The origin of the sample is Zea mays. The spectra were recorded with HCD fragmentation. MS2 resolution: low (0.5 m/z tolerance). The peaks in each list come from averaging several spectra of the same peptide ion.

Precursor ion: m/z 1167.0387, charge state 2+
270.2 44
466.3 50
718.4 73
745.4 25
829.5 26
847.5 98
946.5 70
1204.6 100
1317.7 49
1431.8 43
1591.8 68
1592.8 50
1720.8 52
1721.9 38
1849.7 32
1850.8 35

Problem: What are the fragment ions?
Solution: 718.4 [y6], 847.5 [y7], 946.5 [y8], 1204.6 [y10], 1317.7 [y11], 1431.8 [y12], 1591.8 [y13], 1720.8 [y14], 1849.7 [y15], 270.2 [b3], 829.5 [y7-H2O], 466.3 [b5-H2O], 1592.8 [y13 iso1], 1721.9 [y14 iso1], 1850.8 [y15 iso1]

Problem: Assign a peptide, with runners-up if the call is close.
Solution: GVITLEEC(+57.02)NLEEVEEEEPSK, probability 0.99